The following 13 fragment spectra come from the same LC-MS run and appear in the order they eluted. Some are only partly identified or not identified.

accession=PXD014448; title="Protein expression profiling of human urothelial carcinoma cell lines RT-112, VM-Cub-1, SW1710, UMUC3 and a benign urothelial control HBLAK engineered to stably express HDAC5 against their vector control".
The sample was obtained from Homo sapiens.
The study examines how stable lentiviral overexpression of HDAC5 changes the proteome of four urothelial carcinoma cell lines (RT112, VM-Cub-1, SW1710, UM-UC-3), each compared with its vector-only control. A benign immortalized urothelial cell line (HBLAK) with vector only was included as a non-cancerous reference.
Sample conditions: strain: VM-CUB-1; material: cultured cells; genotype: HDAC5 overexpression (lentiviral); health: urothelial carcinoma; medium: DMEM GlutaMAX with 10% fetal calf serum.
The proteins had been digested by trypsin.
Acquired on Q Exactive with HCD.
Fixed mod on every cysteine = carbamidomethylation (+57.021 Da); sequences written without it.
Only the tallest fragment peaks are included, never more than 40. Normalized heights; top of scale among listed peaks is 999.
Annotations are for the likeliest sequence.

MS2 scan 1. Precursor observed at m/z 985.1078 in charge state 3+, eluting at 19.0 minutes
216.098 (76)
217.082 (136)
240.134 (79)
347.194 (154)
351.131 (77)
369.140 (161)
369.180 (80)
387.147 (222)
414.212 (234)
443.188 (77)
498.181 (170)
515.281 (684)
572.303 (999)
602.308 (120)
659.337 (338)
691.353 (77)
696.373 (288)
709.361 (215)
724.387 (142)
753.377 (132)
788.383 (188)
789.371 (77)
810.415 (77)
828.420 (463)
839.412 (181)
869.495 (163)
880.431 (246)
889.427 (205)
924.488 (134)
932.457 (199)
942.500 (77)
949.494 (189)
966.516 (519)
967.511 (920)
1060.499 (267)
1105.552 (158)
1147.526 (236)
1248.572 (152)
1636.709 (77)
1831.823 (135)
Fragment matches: 347.19 = y3, 515.28 = y5, 602.31 = y6, 659.34 = y7, 788.38 = y8, 889.43 = y9, 1060.50 = y11, 1147.53 = y12, 1248.57 = y13, 1831.82 = y19, 217.08 = b2, 387.15 = b4-H2O, 240.13 = int(PAA), 369.18 = int(PAAE)
Call: ESSTESSQSAKPVSGQDTSGNTEGSPAAEK (good)

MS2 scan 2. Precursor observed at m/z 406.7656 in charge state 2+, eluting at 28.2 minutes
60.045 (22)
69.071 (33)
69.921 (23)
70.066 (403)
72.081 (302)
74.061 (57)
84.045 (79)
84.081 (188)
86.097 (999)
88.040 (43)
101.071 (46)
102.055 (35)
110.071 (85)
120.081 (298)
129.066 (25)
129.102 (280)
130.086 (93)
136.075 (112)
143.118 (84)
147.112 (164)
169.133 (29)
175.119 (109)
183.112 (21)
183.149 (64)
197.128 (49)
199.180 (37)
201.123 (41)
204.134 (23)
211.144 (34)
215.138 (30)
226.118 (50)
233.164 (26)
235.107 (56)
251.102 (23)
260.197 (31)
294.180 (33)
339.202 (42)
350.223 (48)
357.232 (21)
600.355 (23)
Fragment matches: 147.11 = y1, 350.22 = y6++, 211.14 = b2, 339.20 = b3, 129.10 = y1-H2O, 130.09 = y1-NH3, 183.15 = a2, 197.13 = int(LT-H2O), 215.14 = int(LT), 226.12 = int(PQ), 70.07 = imm(P), 74.06 = imm(T), 84.05 = imm(Q-NH3), 84.08 = imm(K-NH3), 86.10 = imm(L/I), 101.07 = imm(Q)
Call: IPQILTK (tentative) / VPLGSVIK (speculative)
Another sequence also explains some of the peaks.

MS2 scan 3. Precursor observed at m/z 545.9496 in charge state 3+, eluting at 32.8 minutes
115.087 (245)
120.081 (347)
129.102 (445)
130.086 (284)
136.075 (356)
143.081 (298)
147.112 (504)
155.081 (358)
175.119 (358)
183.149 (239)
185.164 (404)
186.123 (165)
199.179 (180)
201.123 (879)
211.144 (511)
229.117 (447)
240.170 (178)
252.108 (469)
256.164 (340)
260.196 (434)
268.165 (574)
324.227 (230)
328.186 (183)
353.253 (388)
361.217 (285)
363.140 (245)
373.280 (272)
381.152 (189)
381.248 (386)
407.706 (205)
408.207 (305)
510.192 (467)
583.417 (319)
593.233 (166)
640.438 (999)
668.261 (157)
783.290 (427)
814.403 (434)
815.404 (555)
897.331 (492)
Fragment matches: 147.11 = y1, 260.20 = y2, 373.28 = y3, 583.42 = y5, 640.44 = y6, 252.11 = b2, 381.15 = b3, 510.19 = b4, 668.26 = b6, 783.29 = b7, 897.33 = b8, 129.10 = y1-H2O, 130.09 = y1-NH3, 363.14 = b3-H2O, 593.23 = b5-H2O, 268.17 = int(GPL), 324.23 = int(PLI), 381.25 = int(GPLI)
Call: HNEETGDNVGPLIIK (firm)

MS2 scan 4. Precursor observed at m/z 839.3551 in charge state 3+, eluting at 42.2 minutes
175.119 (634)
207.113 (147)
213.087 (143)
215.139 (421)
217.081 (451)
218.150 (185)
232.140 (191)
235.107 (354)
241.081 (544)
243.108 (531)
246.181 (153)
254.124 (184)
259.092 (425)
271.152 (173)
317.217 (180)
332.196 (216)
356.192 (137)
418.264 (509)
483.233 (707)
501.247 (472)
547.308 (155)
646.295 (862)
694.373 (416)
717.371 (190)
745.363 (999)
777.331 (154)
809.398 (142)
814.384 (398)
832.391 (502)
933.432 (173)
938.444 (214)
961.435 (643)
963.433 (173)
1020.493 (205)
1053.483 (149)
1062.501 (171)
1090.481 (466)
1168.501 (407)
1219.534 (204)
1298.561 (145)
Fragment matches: 246.18 = y2, 317.22 = y3, 418.26 = y4, 547.31 = y5, 694.37 = y6, 809.40 = y7, 938.44 = y8, 1053.48 = y9, 1168.50 = y10, 271.15 = b2, 483.23 = b4, 646.30 = b5, 745.36 = b6, 832.39 = b7, 961.44 = b8, 1090.48 = b9, 1219.53 = b10, 254.12 = b2-NH3, 814.38 = b7-H2O, 717.37 = a6, 213.09 = int(PD), 217.08 = int(SE), 241.08 = int(EE-H2O), 259.09 = int(EE)
Call: NRPDYVSEEEEDDEDFETAVK (firm)

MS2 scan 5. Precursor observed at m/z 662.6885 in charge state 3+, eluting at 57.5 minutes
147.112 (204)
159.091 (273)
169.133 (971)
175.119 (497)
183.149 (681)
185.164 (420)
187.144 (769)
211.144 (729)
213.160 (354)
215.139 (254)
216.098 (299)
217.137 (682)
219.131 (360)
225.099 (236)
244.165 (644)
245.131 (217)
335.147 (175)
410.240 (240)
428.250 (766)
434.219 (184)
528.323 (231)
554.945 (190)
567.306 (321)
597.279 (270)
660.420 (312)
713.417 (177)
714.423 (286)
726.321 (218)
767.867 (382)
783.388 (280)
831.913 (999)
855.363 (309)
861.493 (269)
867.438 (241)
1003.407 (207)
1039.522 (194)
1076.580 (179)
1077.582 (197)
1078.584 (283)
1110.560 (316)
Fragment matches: 147.11 = y1, 660.42 = y5, 567.31 = y9++, 783.39 = y13++, 831.91 = y14++, 554.95 = y14+++, 211.14 = b2, 183.15 = a2
Call: LPLPGPYDSRDDFPLRK (good)

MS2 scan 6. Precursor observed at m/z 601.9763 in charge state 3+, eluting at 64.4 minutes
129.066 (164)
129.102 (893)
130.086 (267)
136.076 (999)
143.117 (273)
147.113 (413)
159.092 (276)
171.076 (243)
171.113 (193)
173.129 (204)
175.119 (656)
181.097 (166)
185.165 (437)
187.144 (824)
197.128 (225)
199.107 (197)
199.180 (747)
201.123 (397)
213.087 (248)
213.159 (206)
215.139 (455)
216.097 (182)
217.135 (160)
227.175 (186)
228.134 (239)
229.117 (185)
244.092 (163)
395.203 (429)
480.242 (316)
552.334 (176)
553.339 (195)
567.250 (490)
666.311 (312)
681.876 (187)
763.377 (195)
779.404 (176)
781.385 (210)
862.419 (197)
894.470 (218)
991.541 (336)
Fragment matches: 175.12 = y1, 395.20 = y3, 567.25 = y5, 666.31 = y6, 779.40 = y7, 781.39 = b8, 894.47 = b9, 763.38 = b8-H2O, 215.14 = a2, 216.10 = int(ASG), 136.08 = imm(Y)
Call: ELHSVASGIMLVGDGYR (good)

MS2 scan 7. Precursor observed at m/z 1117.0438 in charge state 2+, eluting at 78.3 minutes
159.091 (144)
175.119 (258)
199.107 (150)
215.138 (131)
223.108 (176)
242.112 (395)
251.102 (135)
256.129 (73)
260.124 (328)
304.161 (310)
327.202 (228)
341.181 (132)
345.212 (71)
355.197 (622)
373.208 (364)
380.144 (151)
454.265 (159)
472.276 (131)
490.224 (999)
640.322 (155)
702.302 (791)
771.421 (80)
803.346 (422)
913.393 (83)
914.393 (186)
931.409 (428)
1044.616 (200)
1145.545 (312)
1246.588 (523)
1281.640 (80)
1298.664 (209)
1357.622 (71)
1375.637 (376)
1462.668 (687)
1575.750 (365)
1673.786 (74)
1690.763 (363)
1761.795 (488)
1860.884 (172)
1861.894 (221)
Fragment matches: 175.12 = y1, 304.16 = y2, 490.22 = y4, 702.30 = y6, 803.35 = y7, 931.41 = y8, 1145.55 = y10, 1246.59 = y11, 1375.64 = y12, 1462.67 = y13, 1575.75 = y14, 1690.76 = y15, 1761.80 = y16, 1860.88 = y17, 260.12 = b3, 373.21 = b4, 472.28 = b5, 771.42 = b8, 913.39 = y8-H2O, 914.39 = y8-NH3, 1357.62 = y12-H2O, 242.11 = b3-H2O, 355.20 = b4-H2O, 454.27 = b5-H2O, 640.32 = b7-H2O, 345.21 = a4, 199.11 = int(TP), 215.14 = int(TI), 1861.89 = y17 isotope
Call: SATIVADLSETTIQTPDGEER (firm)

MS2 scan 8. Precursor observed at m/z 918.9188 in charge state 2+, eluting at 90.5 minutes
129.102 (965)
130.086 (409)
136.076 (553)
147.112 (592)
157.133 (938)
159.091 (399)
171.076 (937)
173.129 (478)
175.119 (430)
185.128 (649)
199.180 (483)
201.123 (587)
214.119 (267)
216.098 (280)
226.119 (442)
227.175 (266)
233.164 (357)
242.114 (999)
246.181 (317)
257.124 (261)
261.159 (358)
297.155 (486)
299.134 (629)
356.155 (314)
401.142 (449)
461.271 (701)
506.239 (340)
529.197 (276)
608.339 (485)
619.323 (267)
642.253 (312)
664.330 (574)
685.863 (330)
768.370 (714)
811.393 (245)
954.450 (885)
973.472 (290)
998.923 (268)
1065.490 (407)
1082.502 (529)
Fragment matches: 147.11 = y1, 246.18 = y2, 461.27 = y4, 608.34 = y5, 768.37 = y6, 954.45 = y7, 1082.50 = y8, 171.08 = b2, 242.11 = b3, 299.13 = b4, 356.16 = b5, 642.25 = b8, 129.10 = y1-H2O, 130.09 = y1-NH3, 1065.49 = y8-NH3, 214.12 = a3, 216.10 = int(SQ), 159.09 = imm(W)
Call: (+42.01)-AGAGGGNDIQWCFSQVK (firm)

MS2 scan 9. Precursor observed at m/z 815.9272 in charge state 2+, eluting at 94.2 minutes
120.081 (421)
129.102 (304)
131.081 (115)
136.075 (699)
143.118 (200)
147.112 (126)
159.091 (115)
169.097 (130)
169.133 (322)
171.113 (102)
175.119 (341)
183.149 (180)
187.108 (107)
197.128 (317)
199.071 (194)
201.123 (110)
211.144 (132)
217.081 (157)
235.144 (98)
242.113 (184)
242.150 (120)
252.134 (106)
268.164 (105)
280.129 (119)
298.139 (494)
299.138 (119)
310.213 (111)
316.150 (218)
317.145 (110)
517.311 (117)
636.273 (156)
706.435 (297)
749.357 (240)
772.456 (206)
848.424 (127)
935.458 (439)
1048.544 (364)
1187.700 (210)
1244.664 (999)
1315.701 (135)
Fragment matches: 175.12 = y1, 636.27 = y5, 749.36 = y6, 848.42 = y7, 935.46 = y8, 1048.54 = y9, 1244.66 = y11, 1315.70 = y12, 217.08 = b2, 316.15 = b3, 199.07 = b2-H2O, 298.14 = b3-H2O, 143.12 = int(VA-CO), 169.10 = int(AP), 169.13 = int(PV-CO), 171.11 = int(VA), 187.11 = int(SV), 197.13 = int(PV), 201.12 = int(LS), 268.16 = int(VAP), 310.21 = int(PVL)
Call: ESVAPVLSVLTECAR (firm)

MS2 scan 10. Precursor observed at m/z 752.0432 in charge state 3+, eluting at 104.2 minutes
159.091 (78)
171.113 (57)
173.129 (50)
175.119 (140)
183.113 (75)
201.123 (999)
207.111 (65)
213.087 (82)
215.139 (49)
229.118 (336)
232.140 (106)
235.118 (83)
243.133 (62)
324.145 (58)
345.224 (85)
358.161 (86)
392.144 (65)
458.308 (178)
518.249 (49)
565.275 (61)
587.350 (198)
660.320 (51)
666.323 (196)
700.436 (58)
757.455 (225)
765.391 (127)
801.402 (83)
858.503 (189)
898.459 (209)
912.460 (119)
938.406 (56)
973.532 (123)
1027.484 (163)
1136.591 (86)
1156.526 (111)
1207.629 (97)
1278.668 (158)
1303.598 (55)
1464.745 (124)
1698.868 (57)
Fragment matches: 175.12 = y1, 232.14 = y2, 345.22 = y3, 458.31 = y4, 587.35 = y5, 700.44 = y6, 757.46 = y7, 858.50 = y8, 973.53 = y9, 1136.59 = y10, 1207.63 = y11, 1278.67 = y12, 1464.75 = y13, 801.40 = y14++, 1698.87 = y15, 898.46 = y16++, 229.12 = b2, 358.16 = b3, 201.12 = a2, 171.11 = int(GL), 215.14 = int(LE-CO), 235.12 = int(PH), 243.13 = int(LE), 324.15 = int(HW), 518.25 = int(PPHW), 660.32 = int(PPHWAA), 159.09 = imm(W)
Call: DLETPPHWAAYDTGLELLGR (firm)

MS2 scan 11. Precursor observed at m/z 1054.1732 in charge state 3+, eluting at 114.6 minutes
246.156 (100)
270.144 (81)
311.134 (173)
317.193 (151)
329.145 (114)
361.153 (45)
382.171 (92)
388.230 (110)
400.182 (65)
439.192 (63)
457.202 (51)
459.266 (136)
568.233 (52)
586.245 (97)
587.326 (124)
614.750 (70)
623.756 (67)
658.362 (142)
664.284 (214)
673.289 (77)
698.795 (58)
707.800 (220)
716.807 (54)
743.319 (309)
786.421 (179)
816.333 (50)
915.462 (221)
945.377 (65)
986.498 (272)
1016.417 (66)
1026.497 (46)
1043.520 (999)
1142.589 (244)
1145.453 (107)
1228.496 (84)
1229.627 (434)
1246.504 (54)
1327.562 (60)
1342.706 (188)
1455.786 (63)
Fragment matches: 246.16 = y2, 317.19 = y3, 388.23 = y4, 459.27 = y5, 587.33 = y6, 658.36 = y7, 786.42 = y8, 915.46 = y9, 986.50 = y10, 1043.52 = y11, 1142.59 = y12, 1229.63 = y13, 1342.71 = y14, 1455.79 = y15, 329.15 = b3, 400.18 = b4, 457.20 = b5, 586.25 = b6, 816.33 = b8, 945.38 = b9, 1016.42 = b10, 1145.45 = b11, 1246.50 = b12, 1026.50 = y11-NH3, 311.13 = b3-H2O, 382.17 = b4-H2O, 439.19 = b5-H2O, 568.23 = b6-H2O, 1228.50 = b12-H2O, 1327.56 = b13-H2O, 361.15 = int(SAMA)
Call: EAQAGETEEAETVSAMALLSVGAEQAQAAAAR (firm)

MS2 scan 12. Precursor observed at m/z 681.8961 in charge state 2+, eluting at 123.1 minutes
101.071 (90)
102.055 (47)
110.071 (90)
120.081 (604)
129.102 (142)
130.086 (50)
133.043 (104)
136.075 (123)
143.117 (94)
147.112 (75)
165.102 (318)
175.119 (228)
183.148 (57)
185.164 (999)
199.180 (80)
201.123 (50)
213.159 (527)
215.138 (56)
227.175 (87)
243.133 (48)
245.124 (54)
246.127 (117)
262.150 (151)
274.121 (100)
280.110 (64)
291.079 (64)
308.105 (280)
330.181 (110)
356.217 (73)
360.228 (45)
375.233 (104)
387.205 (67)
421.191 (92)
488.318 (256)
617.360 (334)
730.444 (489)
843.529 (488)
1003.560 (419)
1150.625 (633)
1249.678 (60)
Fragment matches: 175.12 = y1, 262.15 = y2, 375.23 = y3, 488.32 = y4, 617.36 = y5, 730.44 = y6, 843.53 = y7, 1003.56 = y8, 1150.63 = y9, 213.16 = b2, 360.23 = b3, 245.12 = y2-NH3, 185.16 = a2, 199.18 = int(LL-CO), 201.12 = int(LS), 215.14 = int(LE-CO), 227.18 = int(LL), 243.13 = int(LE), 246.13 = int(CL-CO), 274.12 = int(CL), 280.11 = int(FC-CO), 308.11 = int(FC), 356.22 = int(LLE), 387.21 = int(CLL), 421.19 = int(FCL), 102.06 = imm(E), 120.08 = imm(F), 133.04 = imm(C(cam))
Call: LVFCLLELLSR (firm)

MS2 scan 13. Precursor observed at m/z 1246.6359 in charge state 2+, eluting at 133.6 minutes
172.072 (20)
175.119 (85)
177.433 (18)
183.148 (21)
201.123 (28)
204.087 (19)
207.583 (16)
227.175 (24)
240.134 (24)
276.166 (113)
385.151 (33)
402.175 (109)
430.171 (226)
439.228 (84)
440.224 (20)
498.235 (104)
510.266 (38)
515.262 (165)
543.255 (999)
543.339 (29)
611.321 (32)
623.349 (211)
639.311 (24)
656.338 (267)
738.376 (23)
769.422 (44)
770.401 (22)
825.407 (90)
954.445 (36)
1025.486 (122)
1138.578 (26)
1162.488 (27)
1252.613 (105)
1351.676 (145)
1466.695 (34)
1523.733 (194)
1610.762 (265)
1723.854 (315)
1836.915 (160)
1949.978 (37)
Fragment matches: 175.12 = y1, 276.17 = y2, 439.23 = y3, 510.27 = y4, 623.35 = y5, 738.38 = y6, 825.41 = y7, 954.45 = y8, 1025.49 = y9, 1138.58 = y10, 1252.61 = y11, 1351.68 = y12, 1466.70 = y13, 1523.73 = y14, 1610.76 = y15, 1723.85 = y16, 1836.92 = y17, 430.17 = b4, 543.26 = b5, 656.34 = b6, 769.42 = b7, 639.31 = b6-NH3, 402.18 = a4, 515.26 = a5, 172.07 = int(GN), 201.12 = int(LS), 227.18 = int(IL)
Call: (-17.03)-QFGNILILSGDVNLAESDLAYTR (firm)